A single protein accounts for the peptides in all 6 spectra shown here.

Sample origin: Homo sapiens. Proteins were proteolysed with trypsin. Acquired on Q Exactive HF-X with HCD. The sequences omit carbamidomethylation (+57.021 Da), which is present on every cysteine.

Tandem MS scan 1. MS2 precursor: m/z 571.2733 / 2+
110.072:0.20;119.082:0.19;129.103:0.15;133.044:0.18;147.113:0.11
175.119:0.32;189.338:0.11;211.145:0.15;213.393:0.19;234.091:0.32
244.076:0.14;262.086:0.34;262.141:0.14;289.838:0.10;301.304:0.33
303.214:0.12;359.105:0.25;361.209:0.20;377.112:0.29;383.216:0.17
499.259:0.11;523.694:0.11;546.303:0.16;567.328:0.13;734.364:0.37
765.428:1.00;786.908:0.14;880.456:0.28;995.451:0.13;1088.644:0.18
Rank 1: CTDPTTYKR (99%)
Explained peaks: 175.119 y1 +R | 303.214 y2 +K | 567.328 y4 +TY | 765.428 y6 +PT | 383.216 y6++ | 880.456 y7 +D | 262.086 b2 +CT | 377.112 b3 +D | 244.076 b2-H2O | 359.105 b3-H2O | 133.044 a1 | 234.091 a2

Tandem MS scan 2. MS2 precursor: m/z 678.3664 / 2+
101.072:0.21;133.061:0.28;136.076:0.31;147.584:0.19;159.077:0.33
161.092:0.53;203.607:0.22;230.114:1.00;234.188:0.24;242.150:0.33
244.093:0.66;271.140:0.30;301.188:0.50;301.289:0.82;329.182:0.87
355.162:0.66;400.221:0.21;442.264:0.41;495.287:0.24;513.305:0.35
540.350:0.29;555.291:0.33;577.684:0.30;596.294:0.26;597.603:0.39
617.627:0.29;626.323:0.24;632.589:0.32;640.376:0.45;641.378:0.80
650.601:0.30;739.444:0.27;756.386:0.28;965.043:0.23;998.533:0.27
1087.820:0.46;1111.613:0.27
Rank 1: TGAVIASPEQLQAA (99%)
Explained peaks: 161.092 y2 +AA | 756.386 y7 | 159.077 b2 +TG | 230.114 b3 +A | 329.182 b4 +V | 442.264 b5 +I | 513.305 b6 +A | 271.140 y3-H2O | 301.188 a4 | 355.162 internal PEQ | 101.072 Imm-Q

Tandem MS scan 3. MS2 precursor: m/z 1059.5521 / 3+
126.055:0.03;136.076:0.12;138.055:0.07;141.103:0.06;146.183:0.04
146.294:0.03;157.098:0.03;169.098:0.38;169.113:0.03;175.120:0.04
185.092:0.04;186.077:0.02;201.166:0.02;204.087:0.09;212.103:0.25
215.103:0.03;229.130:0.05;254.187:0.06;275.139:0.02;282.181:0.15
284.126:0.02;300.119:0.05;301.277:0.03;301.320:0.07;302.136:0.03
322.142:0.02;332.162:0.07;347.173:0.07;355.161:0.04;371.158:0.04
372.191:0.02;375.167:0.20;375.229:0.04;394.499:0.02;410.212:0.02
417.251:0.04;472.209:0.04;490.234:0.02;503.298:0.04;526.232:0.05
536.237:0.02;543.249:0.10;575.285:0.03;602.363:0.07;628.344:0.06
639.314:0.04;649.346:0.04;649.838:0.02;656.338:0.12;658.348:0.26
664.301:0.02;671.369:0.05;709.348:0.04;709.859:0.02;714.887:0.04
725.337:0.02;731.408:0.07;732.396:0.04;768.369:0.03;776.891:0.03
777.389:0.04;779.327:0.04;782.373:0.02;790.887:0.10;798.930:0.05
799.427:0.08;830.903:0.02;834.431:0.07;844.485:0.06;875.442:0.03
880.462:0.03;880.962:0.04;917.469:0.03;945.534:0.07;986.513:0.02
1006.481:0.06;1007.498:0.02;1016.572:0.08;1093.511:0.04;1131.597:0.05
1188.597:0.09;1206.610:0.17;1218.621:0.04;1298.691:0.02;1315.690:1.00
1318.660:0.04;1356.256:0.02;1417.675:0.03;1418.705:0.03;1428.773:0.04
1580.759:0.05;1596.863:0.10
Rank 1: VN[+0.9840]SAYQDKVSLPNYPAIPSDATLEVQSLR (98%)
Explained peaks: 175.120 y1 +R | 375.229 y3 +SL | 503.298 y4 +Q | 602.363 y5 +V | 731.408 y6 +E | 844.485 y7 +L | 945.534 y8 +T | 1016.572 y9 +A | 1131.597 y10 +D | 1218.621 y11 +S | 1315.690 y12 +P | 658.348 y12++ | 1428.773 y13 +I | 714.887 y13++ | 1596.863 y15 +PA | 798.930 y15++ | 880.462 y16++ +Y | 215.103 b2 +VN[+0.9840] | 302.136 b3 +S | 536.237 b5 +AY | 664.301 b6 +Q | 779.327 b7 +D | 1006.481 b9 +KV | 1093.511 b10 +S | 1206.610 b11 +L | 1417.675 b13 +PN | 709.348 b13++ | 1580.759 b14 +Y | 790.887 b14++ | 649.346 y12-H2O++ | 649.838 y12-NH3++ | 284.126 b3-H2O | 355.161 b4-H2O | 1188.597 b11-H2O | 782.373 b14-NH3++ | 830.903 b15-NH3++ | 141.103 internal PA-CO | 157.098 internal PS-CO | 169.098 internal PA | 185.092 internal PS | 212.103 internal PN | 282.181 internal PAI | 300.119 internal PSD | 322.142 internal SAY | 332.162 internal YPA | 371.158 internal PSDA | 372.191 internal QDK | 375.167 internal PNY | 656.338 internal PNYPAI | 136.076 Imm-Y | 799.427 y15++ isotope | 880.962 y16++ isotope

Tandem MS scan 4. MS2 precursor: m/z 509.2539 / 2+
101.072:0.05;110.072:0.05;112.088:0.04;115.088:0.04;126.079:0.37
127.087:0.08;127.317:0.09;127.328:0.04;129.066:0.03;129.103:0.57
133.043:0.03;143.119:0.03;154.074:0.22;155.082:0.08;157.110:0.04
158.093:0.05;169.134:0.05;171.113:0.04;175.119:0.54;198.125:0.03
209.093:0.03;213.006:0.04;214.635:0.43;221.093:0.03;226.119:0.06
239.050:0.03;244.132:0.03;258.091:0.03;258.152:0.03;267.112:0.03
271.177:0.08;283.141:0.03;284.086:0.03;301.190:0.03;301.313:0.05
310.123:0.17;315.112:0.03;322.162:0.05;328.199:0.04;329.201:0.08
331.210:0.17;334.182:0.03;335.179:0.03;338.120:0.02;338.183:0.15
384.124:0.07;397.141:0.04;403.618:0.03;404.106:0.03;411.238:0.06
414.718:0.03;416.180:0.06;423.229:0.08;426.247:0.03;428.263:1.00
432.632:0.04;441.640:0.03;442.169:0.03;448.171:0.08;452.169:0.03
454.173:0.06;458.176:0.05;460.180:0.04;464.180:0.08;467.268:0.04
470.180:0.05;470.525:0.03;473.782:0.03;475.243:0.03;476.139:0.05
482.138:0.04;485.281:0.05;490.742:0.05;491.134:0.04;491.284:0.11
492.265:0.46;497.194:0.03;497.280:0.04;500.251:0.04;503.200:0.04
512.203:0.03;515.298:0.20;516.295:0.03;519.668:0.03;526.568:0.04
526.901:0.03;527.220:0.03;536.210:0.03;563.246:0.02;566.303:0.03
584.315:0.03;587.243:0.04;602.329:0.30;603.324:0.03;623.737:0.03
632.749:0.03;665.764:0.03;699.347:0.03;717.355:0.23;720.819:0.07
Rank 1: GDKDSSPGVR (99%)
Explained peaks: 175.119 y1 +R | 331.210 y3 +GV | 428.263 y4 +P | 515.298 y5 +S | 258.152 y5++ | 602.329 y6 +S | 717.355 y7 +D | 423.229 y8++ +K | 416.180 b4 | 157.110 y1-H2O | 158.093 y1-NH3 | 411.238 y4-NH3 | 497.280 y5-H2O | 584.315 y6-H2O | 699.347 y7-H2O | 414.718 y8-NH3++ | 283.141 b3-H2O | 500.251 precursor-H2O++ | 112.088 Imm-R-NH3

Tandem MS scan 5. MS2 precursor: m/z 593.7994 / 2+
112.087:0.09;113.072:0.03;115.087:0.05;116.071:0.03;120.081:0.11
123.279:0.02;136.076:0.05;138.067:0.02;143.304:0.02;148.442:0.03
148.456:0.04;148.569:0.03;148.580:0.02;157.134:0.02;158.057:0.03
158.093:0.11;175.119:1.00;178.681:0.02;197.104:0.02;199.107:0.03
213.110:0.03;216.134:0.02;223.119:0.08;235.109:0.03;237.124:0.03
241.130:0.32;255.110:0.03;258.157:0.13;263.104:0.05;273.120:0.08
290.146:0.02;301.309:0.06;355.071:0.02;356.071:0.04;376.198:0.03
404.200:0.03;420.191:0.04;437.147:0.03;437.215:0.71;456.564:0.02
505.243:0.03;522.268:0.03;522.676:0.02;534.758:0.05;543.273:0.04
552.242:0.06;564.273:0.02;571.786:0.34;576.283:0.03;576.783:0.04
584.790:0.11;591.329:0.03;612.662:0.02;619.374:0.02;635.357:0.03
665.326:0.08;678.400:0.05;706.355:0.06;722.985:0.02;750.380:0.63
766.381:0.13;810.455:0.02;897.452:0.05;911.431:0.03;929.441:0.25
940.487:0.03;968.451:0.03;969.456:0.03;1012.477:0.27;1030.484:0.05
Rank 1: TRYTLDFDR (99%)
Explained peaks: 175.119 y1 +R | 290.146 y2 +D | 437.215 y3 +F | 552.242 y4 +D | 665.326 y5 +L | 766.381 y6 +T | 929.441 y7 +Y | 543.273 y8++ +R | 258.157 b2 +TR | 522.268 b4 +YT | 635.357 b5 +L | 750.380 b6 +D | 897.452 b7 +F | 1012.477 b8 +D | 158.093 y1-NH3 | 273.120 y2-NH3 | 420.191 y3-NH3 | 911.431 y7-H2O | 534.758 y8-NH3++ | 241.130 b2-NH3 | 505.243 b4-NH3 | 584.790 precursor-H2O++ | 235.109 internal DF-CO | 263.104 internal DF | 112.087 Imm-R-NH3 | 120.081 Imm-F | 136.076 Imm-Y

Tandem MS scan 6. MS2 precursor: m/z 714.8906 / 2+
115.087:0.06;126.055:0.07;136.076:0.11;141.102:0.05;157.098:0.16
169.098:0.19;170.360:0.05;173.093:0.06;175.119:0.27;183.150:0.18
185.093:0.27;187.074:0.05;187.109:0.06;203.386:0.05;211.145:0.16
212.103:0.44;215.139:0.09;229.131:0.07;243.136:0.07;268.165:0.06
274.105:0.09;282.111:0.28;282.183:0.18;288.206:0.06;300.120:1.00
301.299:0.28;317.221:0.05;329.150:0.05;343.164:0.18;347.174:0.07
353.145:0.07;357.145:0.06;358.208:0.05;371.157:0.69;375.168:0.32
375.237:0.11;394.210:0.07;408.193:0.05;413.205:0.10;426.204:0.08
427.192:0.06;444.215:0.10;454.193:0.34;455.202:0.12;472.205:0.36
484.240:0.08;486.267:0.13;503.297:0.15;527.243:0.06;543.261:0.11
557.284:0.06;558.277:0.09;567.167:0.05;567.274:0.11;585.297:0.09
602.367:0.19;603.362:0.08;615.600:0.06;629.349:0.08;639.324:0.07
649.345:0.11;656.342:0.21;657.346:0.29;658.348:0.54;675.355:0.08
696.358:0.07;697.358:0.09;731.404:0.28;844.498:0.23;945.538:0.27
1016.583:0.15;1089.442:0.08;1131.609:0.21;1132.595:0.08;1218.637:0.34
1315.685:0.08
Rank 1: IPSDATLEVQSLR (99%)
Explained peaks: 175.119 y1 +R | 288.206 y2 +L | 375.237 y3 +S | 503.297 y4 +Q | 602.367 y5 +V | 731.404 y6 +E | 844.498 y7 +L | 945.538 y8 +T | 1016.583 y9 +A | 1131.609 y10 +D | 1218.637 y11 +S | 1315.685 y12 +P | 658.348 y12++ | 211.145 b2 +IP | 413.205 b4 +SD | 484.240 b5 +A | 585.297 b6 +T | 358.208 y3-NH3 | 486.267 y4-NH3 | 649.345 y12-H2O++ | 567.274 b6-H2O | 183.150 a2 | 274.105 internal SDA | 282.111 internal PSD-H2O | 300.120 internal PSD | 371.157 internal PSDA | 472.205 internal PSDAT

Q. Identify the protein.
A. Aggrecan core protein (ACAN, P16112).